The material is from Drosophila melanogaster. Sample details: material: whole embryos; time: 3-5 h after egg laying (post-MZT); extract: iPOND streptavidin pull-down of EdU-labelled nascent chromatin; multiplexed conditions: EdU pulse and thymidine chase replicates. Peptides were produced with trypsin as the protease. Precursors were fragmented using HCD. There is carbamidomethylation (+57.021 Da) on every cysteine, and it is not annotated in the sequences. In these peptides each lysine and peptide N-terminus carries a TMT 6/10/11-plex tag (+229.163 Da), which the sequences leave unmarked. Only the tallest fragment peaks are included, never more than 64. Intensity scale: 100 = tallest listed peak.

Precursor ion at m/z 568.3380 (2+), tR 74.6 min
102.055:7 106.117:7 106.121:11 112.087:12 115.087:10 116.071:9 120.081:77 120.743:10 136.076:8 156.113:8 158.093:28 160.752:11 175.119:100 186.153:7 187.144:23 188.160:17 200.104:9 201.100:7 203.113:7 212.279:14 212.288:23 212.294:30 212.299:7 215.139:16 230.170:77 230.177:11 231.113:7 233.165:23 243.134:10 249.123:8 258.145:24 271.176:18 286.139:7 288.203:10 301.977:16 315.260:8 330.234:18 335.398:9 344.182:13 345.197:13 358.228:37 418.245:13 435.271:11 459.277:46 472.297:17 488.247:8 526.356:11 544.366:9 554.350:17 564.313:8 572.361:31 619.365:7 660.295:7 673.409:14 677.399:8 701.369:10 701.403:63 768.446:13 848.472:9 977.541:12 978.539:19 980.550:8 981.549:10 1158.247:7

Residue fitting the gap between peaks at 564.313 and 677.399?
The spacing of 113.086 matches leucine or isoleucine (L/I), whose residue mass is 113.084.

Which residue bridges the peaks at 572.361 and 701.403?
The observed gap, 129.042, agrees with the residue mass of glutamate (E), 129.043.

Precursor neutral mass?
1134.661 Da, where the mass equals 2 times (m/z − 1.00728).

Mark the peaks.
102.055 immonium E, 112.087 immonium R-NH3, 120.081 immonium F, 158.093 y1-NH3, 175.119 y1, 187.144 TL-CO internal, 215.139 TL internal, 230.170 whole tag, 243.134 LE internal, 271.176 y2-NH3, 288.203 y2, 330.234 a1, 344.182 TLE internal, 358.228 b1, 418.245 y3-NH3, 435.271 y3, 459.277 b2, 544.366 a3, 554.350 b3-H2O, 564.313 y4, 572.361 b3, 673.409 a4, 677.399 y5, 701.403 b4, 848.472 b5

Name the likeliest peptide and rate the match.
QTLEFIR
Match probability: 0.99

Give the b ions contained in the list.
b1, b2, b3, b4 and b5.

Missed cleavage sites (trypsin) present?
Count: 0.